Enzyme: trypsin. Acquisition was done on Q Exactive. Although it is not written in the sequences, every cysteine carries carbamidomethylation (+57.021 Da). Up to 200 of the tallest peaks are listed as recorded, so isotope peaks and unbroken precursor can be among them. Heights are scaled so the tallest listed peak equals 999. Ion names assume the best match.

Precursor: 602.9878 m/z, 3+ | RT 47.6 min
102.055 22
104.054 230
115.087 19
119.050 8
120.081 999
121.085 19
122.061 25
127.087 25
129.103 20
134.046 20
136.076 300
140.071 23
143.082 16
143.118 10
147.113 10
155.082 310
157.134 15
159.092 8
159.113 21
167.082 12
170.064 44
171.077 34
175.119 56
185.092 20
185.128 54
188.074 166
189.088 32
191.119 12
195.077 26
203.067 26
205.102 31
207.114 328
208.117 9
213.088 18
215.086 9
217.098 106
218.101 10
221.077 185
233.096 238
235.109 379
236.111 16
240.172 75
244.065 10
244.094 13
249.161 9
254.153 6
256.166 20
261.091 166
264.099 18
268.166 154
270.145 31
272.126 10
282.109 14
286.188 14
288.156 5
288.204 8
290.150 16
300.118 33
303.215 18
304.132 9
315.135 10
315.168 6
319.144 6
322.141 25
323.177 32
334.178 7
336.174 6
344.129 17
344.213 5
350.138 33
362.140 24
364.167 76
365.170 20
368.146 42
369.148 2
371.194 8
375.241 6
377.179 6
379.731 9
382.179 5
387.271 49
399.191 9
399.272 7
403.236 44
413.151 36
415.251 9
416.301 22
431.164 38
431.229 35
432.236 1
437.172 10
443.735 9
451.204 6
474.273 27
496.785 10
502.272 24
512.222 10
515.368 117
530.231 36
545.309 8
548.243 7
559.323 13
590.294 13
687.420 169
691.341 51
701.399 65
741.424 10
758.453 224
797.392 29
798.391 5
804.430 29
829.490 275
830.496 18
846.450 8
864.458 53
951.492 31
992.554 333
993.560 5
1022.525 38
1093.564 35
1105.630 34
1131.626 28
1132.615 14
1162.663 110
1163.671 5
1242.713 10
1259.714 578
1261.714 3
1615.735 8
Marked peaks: y1 +K at 147.113 | y2 +R at 303.215 | y3 +I at 416.301 | y4 +V at 515.368 | y6 +GD at 687.420 | y6^2 at 344.213 | y7 +A at 758.453 | y7^2 at 379.731 | y8 +A at 829.490 | y8^2 at 415.251 | y9 +Y at 992.554 | y9^2 at 496.785 | y10 +I at 1105.630 | y11 +G at 1162.663 | y12 +P at 1259.714 | b2 +ME at 261.091 | b3 +T at 362.140 | b5 +SV at 548.243 | y1-18 at 129.103 | y2-17 at 286.188 | y3-17 at 399.272 | y7-17 at 741.424 | b3-18 at 344.129 | b4-18 at 431.164 | b5-18 at 530.231 | b8-18 at 797.392 | a2 at 233.096 | internal AA-28 at 115.087 | internal PG-28 at 127.087 | internal AA at 143.082 | internal PG at 155.082 | internal TS-18 at 171.077 | internal TS at 189.088 | internal YA-28 at 207.114 | internal YA at 235.109 | internal AGD at 244.094 | internal VPG at 254.153 | internal PGI at 268.166 | internal TSV-18 at 270.145 | internal GDV at 272.126 | internal TSV at 288.156 | internal GIY at 334.178 | internal PGIY at 431.229 | internal PGIYA at 502.272 | E immonium at 102.055 | M immonium at 104.054 | Y immonium at 136.076 | internal YA-28 iso1 at 208.117 | internal YA iso1 at 236.111 | internal PGIY iso1 at 432.236 | b8-18 iso1 at 798.391 | y8 iso1 at 830.496 | y9 iso1 at 993.560 | y11 iso1 at 1163.671
Hits:
1. METSVPGIYAAGDVIRK	99%
Molecular formula: C79H131N21O25S
Bonds covered: 13 of 16
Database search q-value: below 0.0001
Measured neutral mass: 1805.942 Da
Likely interfering peptide: IAAFLTNVSDR/2 at m/z 603.83, with y1 at 175.119 | b2 at 185.128 | b3 at 256.166 | y3 at 377.179 | b4 at 403.236 | y5 at 590.294 | y6 at 691.341 | y8 at 951.492 | y9 at 1022.525 | y10 at 1093.564